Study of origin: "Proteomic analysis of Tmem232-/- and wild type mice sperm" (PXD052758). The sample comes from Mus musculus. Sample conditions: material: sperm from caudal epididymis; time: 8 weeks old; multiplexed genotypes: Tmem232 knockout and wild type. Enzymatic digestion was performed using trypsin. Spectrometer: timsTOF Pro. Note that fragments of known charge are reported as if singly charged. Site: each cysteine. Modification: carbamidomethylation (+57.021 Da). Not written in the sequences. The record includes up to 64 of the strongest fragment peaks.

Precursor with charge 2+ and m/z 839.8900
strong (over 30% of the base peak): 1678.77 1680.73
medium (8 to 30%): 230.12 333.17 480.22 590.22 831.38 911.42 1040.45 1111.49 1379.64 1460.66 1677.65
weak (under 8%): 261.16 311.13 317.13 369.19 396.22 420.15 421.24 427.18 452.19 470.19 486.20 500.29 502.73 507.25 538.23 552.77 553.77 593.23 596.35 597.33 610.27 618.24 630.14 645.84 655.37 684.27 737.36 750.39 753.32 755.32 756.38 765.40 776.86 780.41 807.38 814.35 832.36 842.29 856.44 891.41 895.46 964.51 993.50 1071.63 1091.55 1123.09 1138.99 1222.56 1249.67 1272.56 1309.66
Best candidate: KFYEAEMEELDFK
Assignment confidence: 90%
PTMs: none
Intensity explained: 28%
Cleavages seen: 3 of 12
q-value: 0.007
Observed mass: 1677.765 Da
Assignments: precursor-NH3++ = 831.38 | y7 = 911.42 | y8 = 1040.45 | y9 = 1111.49 | precursor = 1678.77